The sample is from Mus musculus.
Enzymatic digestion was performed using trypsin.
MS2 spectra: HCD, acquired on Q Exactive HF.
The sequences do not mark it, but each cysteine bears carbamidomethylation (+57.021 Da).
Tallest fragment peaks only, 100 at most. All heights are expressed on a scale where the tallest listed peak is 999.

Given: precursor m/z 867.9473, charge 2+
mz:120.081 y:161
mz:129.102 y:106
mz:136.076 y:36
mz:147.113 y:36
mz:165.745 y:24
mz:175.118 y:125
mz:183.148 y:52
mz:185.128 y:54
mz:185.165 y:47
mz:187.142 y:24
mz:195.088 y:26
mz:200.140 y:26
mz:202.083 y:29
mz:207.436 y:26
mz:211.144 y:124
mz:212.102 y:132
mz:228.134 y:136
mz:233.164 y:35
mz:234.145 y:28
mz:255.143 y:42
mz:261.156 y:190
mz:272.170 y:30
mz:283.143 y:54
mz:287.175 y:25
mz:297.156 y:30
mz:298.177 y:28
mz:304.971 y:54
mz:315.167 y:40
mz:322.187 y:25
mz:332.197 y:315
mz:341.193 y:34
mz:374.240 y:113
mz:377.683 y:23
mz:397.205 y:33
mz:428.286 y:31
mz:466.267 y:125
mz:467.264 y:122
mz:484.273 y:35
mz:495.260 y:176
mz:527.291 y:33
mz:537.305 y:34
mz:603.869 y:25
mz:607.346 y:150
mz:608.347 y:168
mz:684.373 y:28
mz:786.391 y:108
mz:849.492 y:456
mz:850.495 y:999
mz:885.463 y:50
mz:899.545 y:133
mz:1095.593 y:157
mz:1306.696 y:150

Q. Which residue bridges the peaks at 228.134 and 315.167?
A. Gap 87.033: serine (S), residue mass 87.032.

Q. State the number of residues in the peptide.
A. Number of residues: 16.

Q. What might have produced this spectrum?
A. INSNPNPLVQMSVGHK - secure, 99%

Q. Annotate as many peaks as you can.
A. 147.113 is y1, 341.193 is y3, 527.291 is y5, 786.391 is y7, 885.463 is y8, 1095.593 is y10, 1306.696 is y12, 228.134 is b2, 315.167 is b3, 129.102 is y1-H2O, 297.156 is b3-H2O, 200.140 is a2, 287.175 is a3

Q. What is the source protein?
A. Extended synaptotagmin-2 (Esyt2, Q3TZZ7), residues 478 to 493.

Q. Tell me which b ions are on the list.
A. b2 and b3.

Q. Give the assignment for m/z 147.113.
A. m/z 147.113 represents y1, namely the last residue (K), charge 1+.